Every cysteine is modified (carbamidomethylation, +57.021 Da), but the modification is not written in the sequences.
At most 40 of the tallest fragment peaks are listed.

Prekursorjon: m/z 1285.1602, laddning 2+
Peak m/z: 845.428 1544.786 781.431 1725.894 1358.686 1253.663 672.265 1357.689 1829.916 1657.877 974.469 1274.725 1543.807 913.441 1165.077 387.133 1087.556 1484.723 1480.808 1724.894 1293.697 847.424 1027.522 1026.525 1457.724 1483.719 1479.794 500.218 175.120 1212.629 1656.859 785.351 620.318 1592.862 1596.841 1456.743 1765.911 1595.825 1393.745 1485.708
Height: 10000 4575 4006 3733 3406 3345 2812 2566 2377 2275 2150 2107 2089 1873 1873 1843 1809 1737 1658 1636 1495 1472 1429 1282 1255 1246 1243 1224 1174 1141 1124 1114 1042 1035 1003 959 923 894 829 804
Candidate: LKPECLGDISVGNVLEPGAGAVM(+15.99)AR
ID confidence: 0.90
Not ruled out: nothing close
Theoretical neutral mass: 2568.3040 Da | Precursor error: +0.7 ppm | Share of listed intensity explained: 62% | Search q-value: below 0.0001 | Protein match: 3-ketoacyl-CoA thiolase A, peroxisomal (Acaa1a, P21775) | Residues: 88-112 | Measured neutral mass: 2568.306 Da
Labelled peaks:
175.12	y1
387.13	int PEC
500.22	int PECL
620.32	y6
672.27	int PECLGD
781.43	y9-CH4SO
845.43	y9
913.44	b8
974.47	y10
1026.53	b9
1027.52	b9 M+1
1087.56	y11
1212.63	b11
1293.70	y14-CH4SO
1357.69	y14
1358.69	y14 M+1
1456.74	y15
1479.79	y16-CH4SO
1480.81	y16-CH4SO M+1
1543.81	y16
1595.83	b15
1596.84	b15 M+1
1656.86	y17
1724.89	b16

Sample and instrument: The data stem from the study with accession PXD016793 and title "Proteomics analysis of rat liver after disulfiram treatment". The specimen is from Rattus norvegicus. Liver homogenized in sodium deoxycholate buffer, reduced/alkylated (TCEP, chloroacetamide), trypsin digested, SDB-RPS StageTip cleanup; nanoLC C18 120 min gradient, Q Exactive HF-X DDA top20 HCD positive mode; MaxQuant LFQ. Sample conditions: strain: Sprague-Dawley; material: liver; treatment: disulfiram; dose: 100 mg/kg body weight; medium: standard diet; time: 12 weeks. The enzyme used for digestion was trypsin. Precursors were fragmented using HCD.